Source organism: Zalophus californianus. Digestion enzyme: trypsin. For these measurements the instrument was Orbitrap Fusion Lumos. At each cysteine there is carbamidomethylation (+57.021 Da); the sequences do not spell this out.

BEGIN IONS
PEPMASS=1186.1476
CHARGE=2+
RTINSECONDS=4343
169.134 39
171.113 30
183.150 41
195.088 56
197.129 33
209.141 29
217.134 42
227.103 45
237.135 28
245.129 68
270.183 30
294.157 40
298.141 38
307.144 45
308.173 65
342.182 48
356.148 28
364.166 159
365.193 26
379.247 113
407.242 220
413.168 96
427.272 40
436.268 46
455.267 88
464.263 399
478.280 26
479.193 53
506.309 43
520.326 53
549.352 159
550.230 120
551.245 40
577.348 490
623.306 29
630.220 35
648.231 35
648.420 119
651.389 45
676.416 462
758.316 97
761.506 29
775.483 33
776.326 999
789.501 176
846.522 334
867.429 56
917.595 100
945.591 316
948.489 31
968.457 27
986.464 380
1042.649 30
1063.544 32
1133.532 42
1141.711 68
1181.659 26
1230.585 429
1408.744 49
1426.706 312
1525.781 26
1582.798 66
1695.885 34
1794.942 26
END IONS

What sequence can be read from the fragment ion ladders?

From precursor m/z 1186.1476 and charge 2+, the neutral mass comes to 2370.281 Da.

y ions, from the C-terminus, starting at water plus a proton (19.018):
y2 307.144: +288.126 = tentatively C(+57.02) + K, order unknown
y3 364.166: +57.022 = G
y4 479.193: +115.027 = D
y5 550.230: +71.037 = A
y7 776.326: +226.096 = tentatively E + P, order unknown
y9 986.464: +210.138 = tentatively L/I + P, order unknown
y10 1133.532: +147.068 = F
y11 1230.585: +97.053 = P
y13 1426.706: +196.121 = tentatively P + V, order unknown
y14 1525.781: +99.075 = V
y15 1582.798: +57.017 = G
y16 1695.885: +113.087 = L/I
y17 1794.942: +99.057 = V
Delta (MH+ - last y): 576.35 = a gap that this step does not resolve

The b series goes from the N-terminus, and its starting value is a proton (1.007):
b2 171.113: +170.106 = tentatively A + V, or G + L/I, order unknown
b3 270.183: +99.070 = V
b4 407.242: +137.059 = H
b5 464.263: +57.021 = G
b6 577.348: +113.085 = L/I
b7 676.416: +99.068 = V
b8 789.501: +113.085 = L/I
b9 846.522: +57.021 = G
b10 945.591: +99.069 = V
b11 1042.649: +97.058 = P
b12 1141.711: +99.062 = V

The steps fix (170.106 Da)VHGLVLGVPVPF(210.138 Da)(226.096 Da)ADG(288.126 Da), where a mass stands for residues that they leave open. L is written for L/I.

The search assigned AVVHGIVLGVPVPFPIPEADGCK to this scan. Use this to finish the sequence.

The gap of 170.106 is AV, calculated 170.106.
The gap of 210.138 is PI, calculated 210.137.
The gap of 226.096 is PE, calculated 226.095.
The gap of 288.126 is C(cam)K, calculated 288.126.
The whole peptide comes to 2370.277 Da, against 2370.281 measured.

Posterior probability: 0.99
Peak assignments: 169.134 [internal VP-CO], 171.113 [b2], 195.088 [internal HG], 197.129 [internal VP], 209.141 [internal VH-CO], 217.134 [internal PF-CO], 227.103 [internal PE], 237.135 [internal VH], 245.129 [internal PF], 270.183 [b3], 294.157 [internal VHG], 298.141 [internal PEA], 307.144 [y2], 308.173 [internal HGI], 342.182 [internal PFP], 364.166 [y3], 379.247 [a4], 407.242 [b4], 413.168 [internal PEAD], 436.268 [a5], 455.267 [internal PFPI], 464.263 [b5], 479.193 [y4], 549.352 [a6], 550.230 [y5], 577.348 [b6], 623.306 [internal PIPEAD], 630.220 [internal PEADGC], 648.420 [a7], 651.389 [internal PVPFPI], 676.416 [b7], 758.316 [y7-H2O], 761.506 [a8], 776.326 [y7], 789.501 [b8], 846.522 [b9], 917.595 [a10], 945.591 [b10], 968.457 [y9-H2O], 986.464 [y9], 1042.649 [b11], 1133.532 [y10], 1141.711 [b12], 1230.585 [y11], 1426.706 [y13], 1525.781 [y14], 1582.798 [y15], 1695.885 [y16], 1794.942 [y17]